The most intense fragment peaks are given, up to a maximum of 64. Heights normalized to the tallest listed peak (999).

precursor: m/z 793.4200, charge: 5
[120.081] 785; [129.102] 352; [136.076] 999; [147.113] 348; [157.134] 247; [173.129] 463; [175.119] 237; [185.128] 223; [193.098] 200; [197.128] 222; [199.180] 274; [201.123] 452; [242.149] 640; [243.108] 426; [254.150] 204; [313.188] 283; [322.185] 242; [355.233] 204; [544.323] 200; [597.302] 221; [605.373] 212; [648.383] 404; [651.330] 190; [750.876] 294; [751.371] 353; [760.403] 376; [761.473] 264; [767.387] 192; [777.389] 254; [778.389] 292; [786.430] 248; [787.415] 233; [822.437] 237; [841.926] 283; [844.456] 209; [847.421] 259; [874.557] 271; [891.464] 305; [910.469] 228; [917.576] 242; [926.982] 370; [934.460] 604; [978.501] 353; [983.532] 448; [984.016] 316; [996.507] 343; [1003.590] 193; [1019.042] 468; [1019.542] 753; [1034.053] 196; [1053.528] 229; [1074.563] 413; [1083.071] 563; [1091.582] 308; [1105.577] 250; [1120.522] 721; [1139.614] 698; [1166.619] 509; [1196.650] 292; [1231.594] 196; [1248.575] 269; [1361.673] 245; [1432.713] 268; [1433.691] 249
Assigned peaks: 136.076 is immonium Y, 120.081 is immonium F, 1019.542 is y_19^2 isotope, 1120.522 is y_10, 1139.614 is y_21^2, 242.149 is internal QL, 934.460 is y_8, 1083.071 is y_20^2, 1166.619 is b_12, 1019.042 is y_19^2, 173.129 is a_2, 201.123 is b_2, 983.532 is y_18^2, 243.108 is internal NGA, 1074.563 is y_20-NH3^2, 760.403 is y_6, 926.982 is y_17^2, 751.371 is b_15^2 isotope, 978.501 is b_10-H2O, 129.102 is y_1-H2O, 147.113 is y_1, 996.507 is b_10, 1091.582 is b_11-H2O, 891.464 is y_16^2, 750.876 is b_15^2, 313.188 is internal AQL, 841.926 is y_15^2, 1248.575 is y_11, 1432.713 is y_13, 847.421 is y_7, 777.389 is b_16-H2O^2, 157.134 is internal AI-CO, 1361.673 is y_12, 322.185 is internal HLA, 822.437 is b_8, 185.128 is internal AI, 355.233 is internal ILQ, 254.150 is b_3-H2O, 544.323 is y_4
Match: LSAQLTHASSLGYNGAILQALAVHLALQGESSSEHFLK via the M+1 peak (good)
Mods: none | Elemental formula: C176H281N49O55 | Neutral mass: 3962.064 Da (M+1 peak)

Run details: Taxonomy: Homo sapiens. The sample: run type: fraction series; strain: HEK293; material: cells; dose: 250 µg peptide; fraction: 06. Cleavage enzyme: trypsin. The spectra were recorded with HCD fragmentation.